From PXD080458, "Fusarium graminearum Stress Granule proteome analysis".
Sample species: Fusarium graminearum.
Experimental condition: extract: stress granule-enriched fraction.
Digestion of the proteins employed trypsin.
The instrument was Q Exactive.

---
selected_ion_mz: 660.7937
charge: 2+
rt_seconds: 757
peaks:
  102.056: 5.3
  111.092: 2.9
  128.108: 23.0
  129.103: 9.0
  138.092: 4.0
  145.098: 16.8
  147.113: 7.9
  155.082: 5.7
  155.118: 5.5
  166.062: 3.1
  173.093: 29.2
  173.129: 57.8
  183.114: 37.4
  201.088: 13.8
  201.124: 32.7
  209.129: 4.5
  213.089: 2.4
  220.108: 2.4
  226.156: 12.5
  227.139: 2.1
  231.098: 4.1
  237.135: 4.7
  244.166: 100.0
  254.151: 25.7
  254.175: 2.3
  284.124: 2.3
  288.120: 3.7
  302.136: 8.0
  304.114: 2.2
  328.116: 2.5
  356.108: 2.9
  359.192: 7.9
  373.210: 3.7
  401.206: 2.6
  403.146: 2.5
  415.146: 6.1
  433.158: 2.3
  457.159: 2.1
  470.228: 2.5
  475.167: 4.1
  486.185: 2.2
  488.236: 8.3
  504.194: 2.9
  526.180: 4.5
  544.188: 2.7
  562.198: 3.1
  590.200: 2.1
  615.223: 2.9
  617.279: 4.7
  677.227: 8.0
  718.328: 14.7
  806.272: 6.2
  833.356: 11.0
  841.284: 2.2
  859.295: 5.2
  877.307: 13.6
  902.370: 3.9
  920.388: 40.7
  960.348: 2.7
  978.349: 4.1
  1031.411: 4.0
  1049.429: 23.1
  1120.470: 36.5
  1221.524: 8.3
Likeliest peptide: VTAESDTEEDPK
Reliability: high, 99%
PTMs: none | Formula: C53H85N13O26 | Calculated monoisotopic mass: 1319.5729 Da | Precursor mass error: -0.0 ppm | Intensity explained: 81% | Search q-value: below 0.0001 | Protein: MoaB/Mog domain-containing protein (FUG_LOCUS350217, A0A4E9DZT5) | Location: 312-323 | Observed mass: 1319.573 Da | Stretches of unproven order: none
Fragment matches: 244.17 = y2+, 173.13 = a2+, 920.39 = y8+, 183.11 = b2-H2O+, 1120.47 = y10+, 201.12 = b2+, 173.09 = int. TA, 254.15 = b3-H2O+, 1049.43 = y9+, 145.10 = int. TA-CO, 718.33 = y6+, 201.09 = int. AE, 226.16 = y2-H2O+, 833.36 = b8+, 129.10 = y1-H2O+, 1221.52 = y11+, 488.24 = b5+, 302.14 = int. TAE, 359.19 = y3+, 147.11 = y1+, 155.08 = int. TA-H2O, 102.06 = imm E, 617.28 = y5+, 475.17 = int. DTEE, 231.10 = int. TE, 1031.41 = y9-H2O+, 902.37 = y8-H2O+, 288.12 = int. AES, 373.21 = a4+, 401.21 = b4+, 470.23 = b5-H2O+, 403.15 = int. AESD, 213.09 = int. DP, 433.16 = int. ESDT, 284.12 = int. TAE-H2O, 304.11 = int. SDT, 227.14 = y2-NH3+